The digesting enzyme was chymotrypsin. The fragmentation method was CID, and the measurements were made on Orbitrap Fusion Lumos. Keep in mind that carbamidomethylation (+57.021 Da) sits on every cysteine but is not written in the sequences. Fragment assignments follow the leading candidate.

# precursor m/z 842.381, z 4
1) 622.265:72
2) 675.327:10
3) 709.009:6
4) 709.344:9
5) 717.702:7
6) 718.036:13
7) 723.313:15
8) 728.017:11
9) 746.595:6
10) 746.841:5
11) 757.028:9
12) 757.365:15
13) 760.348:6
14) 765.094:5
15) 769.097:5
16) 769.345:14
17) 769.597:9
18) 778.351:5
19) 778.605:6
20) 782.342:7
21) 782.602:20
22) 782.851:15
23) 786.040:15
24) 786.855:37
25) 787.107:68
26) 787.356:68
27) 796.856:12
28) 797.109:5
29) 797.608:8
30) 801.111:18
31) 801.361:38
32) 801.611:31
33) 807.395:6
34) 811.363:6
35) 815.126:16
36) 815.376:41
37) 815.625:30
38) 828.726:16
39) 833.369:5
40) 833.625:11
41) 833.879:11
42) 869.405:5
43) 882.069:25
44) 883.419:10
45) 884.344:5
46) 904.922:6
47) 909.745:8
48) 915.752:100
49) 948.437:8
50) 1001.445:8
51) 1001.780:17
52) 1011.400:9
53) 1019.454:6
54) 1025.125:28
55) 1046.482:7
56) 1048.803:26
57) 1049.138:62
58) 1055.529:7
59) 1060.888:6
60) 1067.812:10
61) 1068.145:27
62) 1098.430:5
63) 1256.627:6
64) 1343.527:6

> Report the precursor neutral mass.
3365.495 Da, where the mass equals 4 times (m/z − 1.00728).

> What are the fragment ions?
{"y6": 622.27, "y7": 723.31, "y9": 1011.40, "y10": 1098.43, "y13": 1343.53, "y24^3+": 815.38, "b14^2+": 769.35, "b16^2+": 869.41, "b17^2+": 904.92, "b18^2+": 948.44, "b19^3+": 675.33, "b20^3+": 709.01, "b21^3+": 728.02, "b22^3+": 757.03, "b23^3+": 786.04, "b24^3+": 828.73, "b25^3+": 882.07, "b26^3+": 915.75, "b28^3+": 1001.45, "b29^3+": 1025.13, "b30^3+": 1048.80, "b31^3+": 1067.81, "y21-NH3^2+": 1019.45, "b14-H2O^2+": 760.35, "b15-NH3^2+": 811.36, "b20^3+ isotope": 709.34, "b22^3+ isotope": 757.37, "b28^3+ isotope": 1001.78, "b30^3+ isotope": 1049.14, "b31^3+ isotope": 1068.15}

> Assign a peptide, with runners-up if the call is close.
SRYGGELCTKCPAGTVASKTGSSQCTPCAAGF
Probability: 99%

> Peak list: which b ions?
b14, b16, b17, b18, b19, b20, b21, b22, b23, b24, b25, b26, b28, b29, b30 and b31.

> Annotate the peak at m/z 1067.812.
The annotation at m/z 1067.812 is b31^3+, which stands for the first 31 residues (SRYGGELCTKCPAGTVASKTGSSQCTPCAAG), charge 3+.

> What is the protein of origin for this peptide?
Mastigoneme-like protein (Q8LRM7), residues 1733 to 1764 (other genes whose proteins hold it: 1).

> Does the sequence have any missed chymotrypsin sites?
The enzyme failed to cut after Y3 and L7, giving a count of 2.